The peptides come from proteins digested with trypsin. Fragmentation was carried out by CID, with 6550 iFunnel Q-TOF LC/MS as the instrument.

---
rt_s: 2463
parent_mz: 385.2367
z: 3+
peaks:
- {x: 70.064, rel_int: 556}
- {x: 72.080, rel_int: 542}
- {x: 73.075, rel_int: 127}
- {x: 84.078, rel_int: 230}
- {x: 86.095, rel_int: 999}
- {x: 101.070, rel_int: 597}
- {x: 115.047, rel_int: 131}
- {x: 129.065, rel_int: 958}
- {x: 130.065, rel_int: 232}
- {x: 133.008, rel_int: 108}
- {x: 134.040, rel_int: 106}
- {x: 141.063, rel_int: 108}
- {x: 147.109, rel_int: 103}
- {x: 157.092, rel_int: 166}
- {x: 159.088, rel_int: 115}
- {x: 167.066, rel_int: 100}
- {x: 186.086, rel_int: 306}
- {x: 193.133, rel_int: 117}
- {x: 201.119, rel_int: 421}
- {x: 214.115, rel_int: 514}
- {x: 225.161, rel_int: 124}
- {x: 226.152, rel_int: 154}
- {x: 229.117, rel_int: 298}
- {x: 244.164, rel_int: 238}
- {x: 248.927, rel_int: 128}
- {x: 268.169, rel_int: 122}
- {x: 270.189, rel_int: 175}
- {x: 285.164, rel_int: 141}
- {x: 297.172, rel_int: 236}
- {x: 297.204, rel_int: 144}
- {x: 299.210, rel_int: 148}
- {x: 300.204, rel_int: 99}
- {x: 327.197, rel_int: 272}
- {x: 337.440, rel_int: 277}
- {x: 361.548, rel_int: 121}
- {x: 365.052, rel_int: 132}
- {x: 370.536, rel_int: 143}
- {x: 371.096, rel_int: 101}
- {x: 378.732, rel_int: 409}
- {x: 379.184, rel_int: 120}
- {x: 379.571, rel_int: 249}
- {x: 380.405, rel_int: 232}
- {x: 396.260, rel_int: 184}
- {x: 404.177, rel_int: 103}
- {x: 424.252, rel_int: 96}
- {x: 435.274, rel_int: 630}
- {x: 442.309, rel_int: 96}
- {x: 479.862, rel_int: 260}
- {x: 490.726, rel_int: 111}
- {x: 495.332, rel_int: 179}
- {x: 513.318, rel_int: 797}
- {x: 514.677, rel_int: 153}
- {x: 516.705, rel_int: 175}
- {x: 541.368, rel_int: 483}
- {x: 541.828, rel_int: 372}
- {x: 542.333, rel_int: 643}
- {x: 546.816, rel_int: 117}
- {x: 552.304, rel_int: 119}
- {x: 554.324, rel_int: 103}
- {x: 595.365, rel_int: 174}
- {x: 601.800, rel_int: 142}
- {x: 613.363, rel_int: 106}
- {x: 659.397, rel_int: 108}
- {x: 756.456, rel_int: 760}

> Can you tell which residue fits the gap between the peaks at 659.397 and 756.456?
Gap 97.059: proline (P), residue mass 97.053.

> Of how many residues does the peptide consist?
Its length is 12 residues.

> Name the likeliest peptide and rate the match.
{"AGGVLPGIKVDK": "99%"}

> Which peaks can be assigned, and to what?
70.064 immonium P | 72.080 immonium V | 86.095 immonium L/I | 101.070 a2 | 129.065 b2 | 147.109 y1 | 186.086 b3 | 214.115 GGV internal | 378.732 y7++ | 396.260 PGIK internal | 435.274 y8++ | 513.318 y10++ | 541.828 y11++ | 552.304 b7 | 659.397 y6 | 756.456 y7

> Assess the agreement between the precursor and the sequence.
Compared with the calculated m/z (385.2362), the error amounts to +1.4 ppm.